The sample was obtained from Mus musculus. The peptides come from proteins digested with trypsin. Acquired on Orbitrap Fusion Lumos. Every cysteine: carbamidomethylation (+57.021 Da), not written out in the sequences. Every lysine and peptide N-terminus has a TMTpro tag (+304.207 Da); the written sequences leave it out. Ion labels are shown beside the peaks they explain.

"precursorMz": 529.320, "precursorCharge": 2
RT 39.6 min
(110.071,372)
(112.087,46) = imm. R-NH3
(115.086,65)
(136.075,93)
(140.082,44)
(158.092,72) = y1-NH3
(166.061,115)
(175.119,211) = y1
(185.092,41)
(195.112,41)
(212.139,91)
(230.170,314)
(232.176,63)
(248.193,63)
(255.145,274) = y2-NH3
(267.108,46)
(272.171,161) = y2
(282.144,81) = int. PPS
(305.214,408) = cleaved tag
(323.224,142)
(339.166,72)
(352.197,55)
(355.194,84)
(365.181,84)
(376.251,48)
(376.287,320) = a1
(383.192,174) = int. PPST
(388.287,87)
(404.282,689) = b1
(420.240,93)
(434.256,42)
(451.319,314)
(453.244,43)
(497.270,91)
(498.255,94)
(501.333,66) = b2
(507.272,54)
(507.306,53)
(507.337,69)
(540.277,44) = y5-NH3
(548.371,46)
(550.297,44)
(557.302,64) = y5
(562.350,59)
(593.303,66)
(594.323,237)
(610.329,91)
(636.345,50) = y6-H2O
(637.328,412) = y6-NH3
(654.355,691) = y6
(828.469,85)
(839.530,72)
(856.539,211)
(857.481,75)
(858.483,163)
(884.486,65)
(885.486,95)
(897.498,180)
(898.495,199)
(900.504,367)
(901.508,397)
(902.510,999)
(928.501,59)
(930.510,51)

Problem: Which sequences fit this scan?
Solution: VPPSTPR
Match confidence: 0.85
Other candidates: none found

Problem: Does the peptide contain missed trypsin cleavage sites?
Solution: Zero.